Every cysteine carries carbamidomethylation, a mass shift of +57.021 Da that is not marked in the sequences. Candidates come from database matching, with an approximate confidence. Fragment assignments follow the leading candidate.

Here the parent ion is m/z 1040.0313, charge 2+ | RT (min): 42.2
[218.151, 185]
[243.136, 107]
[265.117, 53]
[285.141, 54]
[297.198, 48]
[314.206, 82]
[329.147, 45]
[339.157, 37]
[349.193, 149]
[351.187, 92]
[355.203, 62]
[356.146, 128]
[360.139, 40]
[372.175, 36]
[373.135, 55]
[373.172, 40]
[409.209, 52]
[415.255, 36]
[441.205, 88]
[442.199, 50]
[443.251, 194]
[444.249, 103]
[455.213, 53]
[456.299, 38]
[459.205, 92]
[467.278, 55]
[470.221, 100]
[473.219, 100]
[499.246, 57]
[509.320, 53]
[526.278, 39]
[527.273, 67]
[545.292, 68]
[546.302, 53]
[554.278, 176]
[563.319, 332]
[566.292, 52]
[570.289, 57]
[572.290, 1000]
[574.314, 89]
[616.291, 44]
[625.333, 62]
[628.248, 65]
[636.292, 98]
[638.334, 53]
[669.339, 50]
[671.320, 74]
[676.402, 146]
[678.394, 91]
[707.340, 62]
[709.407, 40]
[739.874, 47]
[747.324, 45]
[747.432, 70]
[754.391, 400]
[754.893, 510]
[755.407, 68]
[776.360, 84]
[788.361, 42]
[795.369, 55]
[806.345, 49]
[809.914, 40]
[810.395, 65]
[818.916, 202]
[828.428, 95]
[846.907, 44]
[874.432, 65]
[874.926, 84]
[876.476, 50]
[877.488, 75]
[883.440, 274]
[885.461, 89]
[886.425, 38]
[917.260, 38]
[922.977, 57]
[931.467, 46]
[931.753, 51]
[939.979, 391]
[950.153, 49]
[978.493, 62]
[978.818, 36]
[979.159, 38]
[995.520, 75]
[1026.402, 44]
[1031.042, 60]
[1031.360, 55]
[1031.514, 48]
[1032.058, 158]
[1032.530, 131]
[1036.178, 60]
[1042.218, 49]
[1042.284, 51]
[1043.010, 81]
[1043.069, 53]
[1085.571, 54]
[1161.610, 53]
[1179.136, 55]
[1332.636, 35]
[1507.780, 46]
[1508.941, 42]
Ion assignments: y2 at 218.151; b3 at 314.206; y3 at 349.193; internal EEP at 356.146; internal IEE at 372.175; a4 at 415.255; b4 at 443.251; y5-NH3 at 546.302; b5-H2O at 554.278; y5 at 563.319; b5 at 572.290; b6 at 669.339; y6 at 676.402; y7 at 747.432; y14++ at 754.391; y14++ isotope at 754.893; y15-H2O++ at 809.914; y15-NH3++ at 810.395; y15++ at 818.916; y16-H2O++ at 874.432; y16-NH3++ at 874.926; y8 at 876.476; y16++ at 883.440; y17-NH3++ at 931.467; y17++ at 939.979; parent-H2O++ at 1031.042; parent-NH3++ at 1031.514; b12 at 1332.636; y14 at 1507.780
Putative peptide: TVIEEPTGNVYEAITIMAK (very strong, 99%)
Theoretical neutral mass: 2078.0606 Da
Bonds covered: 11 of 18
Source protein: RNA polymerase Rpb6 (BB050_04289, A0A1G5GU61)
Location: 18-36
Order taken from the database: T1-V2, T7-Y11, T15-I16, A18-K19

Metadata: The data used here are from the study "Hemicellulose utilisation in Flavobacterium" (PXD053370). Sample from Flavobacterium sp. F52. Experimental condition: material: whole cells; medium: minimal A medium with glucose. Protein cleavage by trypsin. Recorded on Orbitrap Fusion.